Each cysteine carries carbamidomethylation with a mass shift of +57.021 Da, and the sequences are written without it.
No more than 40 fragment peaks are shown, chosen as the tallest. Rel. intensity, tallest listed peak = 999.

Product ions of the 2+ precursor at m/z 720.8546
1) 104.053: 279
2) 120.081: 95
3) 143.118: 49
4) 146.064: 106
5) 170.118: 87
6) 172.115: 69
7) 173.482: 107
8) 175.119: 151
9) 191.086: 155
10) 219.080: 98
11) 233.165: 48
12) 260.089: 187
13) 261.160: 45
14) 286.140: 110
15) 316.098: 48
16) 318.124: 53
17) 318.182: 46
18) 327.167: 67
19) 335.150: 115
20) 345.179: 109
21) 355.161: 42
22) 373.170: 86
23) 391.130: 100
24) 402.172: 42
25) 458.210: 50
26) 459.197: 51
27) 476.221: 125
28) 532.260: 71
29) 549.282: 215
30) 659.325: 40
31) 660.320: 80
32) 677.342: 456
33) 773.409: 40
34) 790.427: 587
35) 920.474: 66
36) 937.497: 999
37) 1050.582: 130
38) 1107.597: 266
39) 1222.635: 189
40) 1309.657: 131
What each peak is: 104.053 = imm(M), 120.081 = imm(F), 175.119 = y1, 191.086 = a2, 219.080 = b2, 233.165 = internal LF-28, 260.089 = internal SDG, 261.160 = internal LF, 286.140 = internal DGL, 316.098 = b3-18, 318.124 = y2-17, 318.182 = internal GLF, 335.150 = y2, 373.170 = internal SDGL, 391.130 = b4, 532.260 = y3-17, 549.282 = y3, 660.320 = y4-17, 677.342 = y4, 773.409 = y5-17, 790.427 = y5, 920.474 = y6-17, 937.497 = y6, 1050.582 = y7, 1107.597 = y8, 1222.635 = y9, 1309.657 = y10
Peptide: MSDGLFLQK(hib)CR [0.90]
Mods: hydroxyisobutyrylation on K9
Error: +3.1 ppm
Share of listed intensity explained: 84%
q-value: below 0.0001
Source protein: Isocitrate dehydrogenase [NAD] subunit alpha, mitochondrial (Idh3a, Q9D6R2)
Protein positions: 206-216
Order not fixed by the main ion series: none

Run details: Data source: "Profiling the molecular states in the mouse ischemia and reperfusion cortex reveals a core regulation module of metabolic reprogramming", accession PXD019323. The sample was taken from Mus musculus. The proteins were cleaved with trypsin. Fragmentation was carried out by HCD, with Q Exactive Plus as the instrument.